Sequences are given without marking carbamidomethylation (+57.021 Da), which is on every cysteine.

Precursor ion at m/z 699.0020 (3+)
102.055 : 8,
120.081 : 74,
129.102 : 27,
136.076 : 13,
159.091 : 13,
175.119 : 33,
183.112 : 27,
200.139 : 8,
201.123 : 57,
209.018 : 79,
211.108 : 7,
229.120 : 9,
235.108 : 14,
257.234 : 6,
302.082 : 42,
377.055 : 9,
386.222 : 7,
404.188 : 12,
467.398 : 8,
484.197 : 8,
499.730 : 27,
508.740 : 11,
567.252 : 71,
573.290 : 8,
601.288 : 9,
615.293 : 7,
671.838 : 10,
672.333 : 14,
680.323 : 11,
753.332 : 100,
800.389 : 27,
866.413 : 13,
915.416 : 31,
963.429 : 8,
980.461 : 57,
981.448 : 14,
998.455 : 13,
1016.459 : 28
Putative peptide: VSREEAQDTVNLWYNDR
Conf.: very high, 99%
PTMs: none
Molecular formula: C89H135N27O32
Precursor mass error: +3.6 ppm
Matched intensity: 64%
Bond coverage: 12 of 16
Residues the ladder does not order: S2-E5, N15-D16
Identified fragments:
imm(E) 102.055
imm(Y) 136.076
imm(W) 159.091
y1 175.119
internal-TV-H2O 183.112
internal-TV 201.123
y3 404.188
b9-H2O²⁺ 499.730
b9²⁺ 508.740
y4 567.252
b5 601.288
b11²⁺ 615.293
b12²⁺ 671.838
b6 672.333
y5 753.332
b7 800.389
y6 866.413
b8 915.416
y7-NH3 963.429
y7 980.461
y16²⁺ 998.455
b9 1016.459

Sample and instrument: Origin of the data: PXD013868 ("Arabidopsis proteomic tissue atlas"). Source species: Arabidopsis thaliana. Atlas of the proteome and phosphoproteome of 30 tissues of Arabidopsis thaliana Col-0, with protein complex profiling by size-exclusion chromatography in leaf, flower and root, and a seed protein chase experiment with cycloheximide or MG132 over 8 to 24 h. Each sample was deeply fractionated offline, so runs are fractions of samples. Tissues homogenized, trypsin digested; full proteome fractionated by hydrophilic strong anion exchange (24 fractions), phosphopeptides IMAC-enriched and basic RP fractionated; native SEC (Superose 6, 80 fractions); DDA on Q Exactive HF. The sample: strain: Columbia-0; genotype: wild type. Protein cleavage by trypsin. Mass spectrometer: Q Exactive HF. Fragmentation method: HCD.